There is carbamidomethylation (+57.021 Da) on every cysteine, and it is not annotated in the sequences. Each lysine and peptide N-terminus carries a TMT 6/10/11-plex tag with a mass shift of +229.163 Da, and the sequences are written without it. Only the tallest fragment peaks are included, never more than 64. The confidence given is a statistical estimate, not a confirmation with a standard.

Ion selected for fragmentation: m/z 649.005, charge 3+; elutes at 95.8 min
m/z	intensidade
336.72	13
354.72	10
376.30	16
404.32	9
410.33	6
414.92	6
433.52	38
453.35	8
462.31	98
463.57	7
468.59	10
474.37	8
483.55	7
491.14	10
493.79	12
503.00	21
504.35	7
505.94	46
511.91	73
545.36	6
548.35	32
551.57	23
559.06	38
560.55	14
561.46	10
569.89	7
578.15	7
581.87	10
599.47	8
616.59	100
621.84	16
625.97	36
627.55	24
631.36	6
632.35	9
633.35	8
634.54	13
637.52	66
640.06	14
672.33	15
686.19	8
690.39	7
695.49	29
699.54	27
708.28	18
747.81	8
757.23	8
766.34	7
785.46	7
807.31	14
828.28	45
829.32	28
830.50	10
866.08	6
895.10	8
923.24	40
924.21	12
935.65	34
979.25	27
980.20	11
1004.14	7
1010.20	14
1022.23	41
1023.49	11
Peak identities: 376.30 y1 | 433.52 y2 | 462.31 y6++ | 468.59 b6++ | 503.00 b7-H2O++ | 505.94 y7++ | 511.91 b7++ | 548.35 y3 | 560.55 b8++ | 569.89 y8++ | 625.97 b9++ | 695.49 y4 | 699.54 b10++ | 708.28 b4 | 757.23 b11++ | 807.31 b5 | 935.65 b6
Proposed sequence: M[Oxidation]AIM[Oxidation]VQSPMFDGK (almost certain, 99%)
PTMs: oxidation on M1 and oxidation on M4
Monoisotopic mass: 1943.9925 Da
Matched intensity: 40%
Protein's organism: Homo sapiens

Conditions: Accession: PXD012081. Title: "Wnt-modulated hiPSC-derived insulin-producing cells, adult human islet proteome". Organism of origin: Homo sapiens. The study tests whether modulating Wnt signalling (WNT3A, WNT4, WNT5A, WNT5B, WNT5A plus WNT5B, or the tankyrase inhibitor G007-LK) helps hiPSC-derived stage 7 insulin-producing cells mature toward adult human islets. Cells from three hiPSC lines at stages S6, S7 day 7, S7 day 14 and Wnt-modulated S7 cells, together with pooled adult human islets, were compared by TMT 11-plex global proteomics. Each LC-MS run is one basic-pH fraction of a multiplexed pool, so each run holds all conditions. Sample conditions: run type: fraction series; material: hiPSC-derived pancreatic endocrine cells and adult pancreatic islets (mixed in TMT pool); extract: basic pH reversed-phase peptide fraction. The proteins had been digested by trypsin. Mass spectrometer: Orbitrap Fusion. Fragmentation method: CID. Fragments were measured at unit resolution, so match them within 0.5 m/z.